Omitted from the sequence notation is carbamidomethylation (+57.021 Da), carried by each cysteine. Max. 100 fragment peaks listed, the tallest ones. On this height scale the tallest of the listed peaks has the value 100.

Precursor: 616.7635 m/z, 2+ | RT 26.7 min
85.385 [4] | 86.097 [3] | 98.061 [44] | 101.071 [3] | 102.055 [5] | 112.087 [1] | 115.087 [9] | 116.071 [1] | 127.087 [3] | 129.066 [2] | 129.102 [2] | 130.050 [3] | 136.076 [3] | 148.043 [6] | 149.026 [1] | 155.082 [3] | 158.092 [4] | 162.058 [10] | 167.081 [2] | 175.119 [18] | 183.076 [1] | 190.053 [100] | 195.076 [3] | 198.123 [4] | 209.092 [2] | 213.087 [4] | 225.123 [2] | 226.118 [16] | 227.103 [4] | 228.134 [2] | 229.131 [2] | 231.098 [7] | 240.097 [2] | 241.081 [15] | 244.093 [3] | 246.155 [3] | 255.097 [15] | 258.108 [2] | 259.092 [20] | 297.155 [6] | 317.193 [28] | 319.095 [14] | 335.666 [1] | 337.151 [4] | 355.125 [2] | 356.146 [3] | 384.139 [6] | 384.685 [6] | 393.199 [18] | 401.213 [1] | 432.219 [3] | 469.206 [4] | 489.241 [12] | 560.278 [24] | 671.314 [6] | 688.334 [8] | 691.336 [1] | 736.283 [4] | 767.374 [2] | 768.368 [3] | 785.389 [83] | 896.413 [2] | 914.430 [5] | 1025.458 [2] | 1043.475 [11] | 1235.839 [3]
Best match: [Acetyl]-M[Oxidation]EEPQAGDAAR [firm]
Mods: acetylation on the N-terminus and oxidation on M1 | Molecular formula: C48H77N15O21S | Calculated monoisotopic mass: 1231.5139 Da | Cleavages seen: 10 of 10 | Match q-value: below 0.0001 | Organism: Homo sapiens | Neutral mass: 1231.512 Da | Residues whose order the peaks leave open: none
What each peak is: {"y1": 175.119, "y2": 246.155, "y3": 317.193, "y4": 432.219, "y5": 489.241, "y6": 560.278, "y7": 688.334, "y8": 785.389, "y8^2+": 393.199, "y9": 914.430, "y10": 1043.475, "b1": 190.053, "b2": 319.095, "y1-NH3": 158.092, "y2-NH3": 229.131, "y7-NH3": 671.314, "y7-H2O^2+": 335.666, "y8-H2O": 767.374, "y8-NH3": 768.368, "y8-NH3^2+": 384.685, "y9-H2O": 896.413, "y10-H2O": 1025.458, "b2-CH4SO": 255.097, "b3-CH4SO": 384.139, "a1": 162.058, "int(AG)": 129.066, "int(PQ-CO)": 198.123, "int(EP-H2O)": 209.092, "int(PQ)": 226.118, "int(EP)": 227.103, "int(EE-CO)": 231.098, "int(EE-H2O)": 241.081, "int(AGD)": 244.093, "int(DAA)": 258.108, "int(EE)": 259.092, "int(PQA)": 297.155, "int(EEP)": 356.146, "int(PQAGD)": 469.206, "Imm-Q": 101.071, "Imm-E": 102.055, "Imm-R-NH3": 112.087}

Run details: Taxon: Homo sapiens. Experimental condition: strain: Flp-In T-REx HEK293; material: cell lysate; genotype: stable expression of EGFP-CALCOCO1; treatment: bait: EGFP-CALCOCO1; extract: GFP immunoprecipitate. Proteins were cut into peptides with trypsin. Peptides were fragmented with HCD and the spectra were recorded on Q Exactive.